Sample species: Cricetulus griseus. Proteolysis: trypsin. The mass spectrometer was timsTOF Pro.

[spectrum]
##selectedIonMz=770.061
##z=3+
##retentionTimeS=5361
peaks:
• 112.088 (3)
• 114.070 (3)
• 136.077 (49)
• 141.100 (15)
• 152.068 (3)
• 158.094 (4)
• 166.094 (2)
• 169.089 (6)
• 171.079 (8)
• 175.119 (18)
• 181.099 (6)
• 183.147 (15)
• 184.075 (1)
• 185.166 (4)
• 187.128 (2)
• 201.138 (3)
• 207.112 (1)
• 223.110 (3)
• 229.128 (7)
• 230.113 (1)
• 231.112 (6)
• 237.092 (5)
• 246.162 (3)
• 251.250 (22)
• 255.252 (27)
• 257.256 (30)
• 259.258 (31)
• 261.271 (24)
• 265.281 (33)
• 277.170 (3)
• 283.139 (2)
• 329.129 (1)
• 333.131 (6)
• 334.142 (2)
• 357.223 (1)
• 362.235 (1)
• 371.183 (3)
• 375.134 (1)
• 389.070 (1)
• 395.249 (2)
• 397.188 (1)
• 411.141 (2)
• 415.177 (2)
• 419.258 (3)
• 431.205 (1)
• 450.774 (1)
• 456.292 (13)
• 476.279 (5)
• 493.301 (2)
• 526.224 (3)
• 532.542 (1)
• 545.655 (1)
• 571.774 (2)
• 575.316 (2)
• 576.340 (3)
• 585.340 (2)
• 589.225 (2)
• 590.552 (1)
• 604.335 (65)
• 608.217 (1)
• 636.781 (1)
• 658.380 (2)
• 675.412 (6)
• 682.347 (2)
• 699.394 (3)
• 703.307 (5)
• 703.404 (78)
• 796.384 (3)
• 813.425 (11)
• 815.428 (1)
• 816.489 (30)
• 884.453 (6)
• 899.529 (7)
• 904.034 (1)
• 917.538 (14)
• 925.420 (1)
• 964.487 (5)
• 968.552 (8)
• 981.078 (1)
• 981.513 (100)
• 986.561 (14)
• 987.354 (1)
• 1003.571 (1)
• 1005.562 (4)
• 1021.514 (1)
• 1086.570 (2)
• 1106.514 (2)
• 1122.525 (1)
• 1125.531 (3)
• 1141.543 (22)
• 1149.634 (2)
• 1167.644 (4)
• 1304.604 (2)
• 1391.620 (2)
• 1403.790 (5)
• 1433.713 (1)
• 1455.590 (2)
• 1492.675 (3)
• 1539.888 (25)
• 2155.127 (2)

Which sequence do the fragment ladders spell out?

Precursor m/z 770.061 at 3+ works out to 2307.161 Da neutral mass.

We read the y series from the C-terminus, starting from water plus a proton (19.018):
y1 175.119: +156.101 = R
y? 456.292: +281.173 = a gap, left open
y? 585.340: +129.048 = E
y? 813.425: +228.085 = possibly M + P, or N + N (order not shown)
y? 884.453: +71.028 = A
y? 981.513: +97.060 = P
y? 1141.543: +160.030 = C(+57.02)
y? 1304.604: +163.061 = Y
y? 1391.620: +87.016 = S
y? 1492.675: +101.055 = T
Last y ion to whole peptide (MH+): 815.49 = a gap, left open

b-ion ladder, read starting at the N-terminus, from a single proton (1.007):
b1 362.235: +361.228 = G with the terminal +304.21
b2 419.258: +57.023 = G
b3 476.279: +57.021 = G
b4 604.335: +128.056 = Q
b5 703.404: +99.069 = V
b6 816.489: +113.085 = L/I
b7 917.538: +101.049 = T
b9 1167.644: +250.106 = possibly S + Y (order not shown)

Together the steps give [TMTpro]-GGGQVLTSYC[Carbamidomethyl]PA[228.085]E[281.173]R, with each open stretch written as its mass. L stands for leucine or isoleucine, which have the same mass.

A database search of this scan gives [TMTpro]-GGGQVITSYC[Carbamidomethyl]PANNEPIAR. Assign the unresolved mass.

Gap 228.085 -> NN (228.086)
Gap 281.173 -> PIA (281.174)
Its calculated mass is 2307.160 Da, and the precursor gives 2307.161.

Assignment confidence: 99%
Assigned peaks: 175.119 is y1, 456.292 is y4, 585.340 is y5, 813.425 is y7, 884.453 is y8, 981.513 is y9, 1141.543 is y10, 1304.604 is y11, 1391.620 is y12, 1492.675 is y13, 362.235 is b1, 419.258 is b2, 476.279 is b3, 604.335 is b4, 703.404 is b5, 816.489 is b6, 917.538 is b7, 1167.644 is b9, 158.094 is y1-NH3, 229.128 is y2-NH3, 682.347 is y6-NH3, 796.384 is y7-NH3, 964.487 is y9-NH3, 899.529 is b7-H2O, 986.561 is b8-H2O, 1149.634 is b9-H2O, 576.340 is a4, 675.412 is a5, 283.139 is int. PAN, 329.129 is int. C[Carbamidomethyl]PA, 526.224 is int. PANNE, 112.088 is immonium R-NH3, 136.077 is immonium Y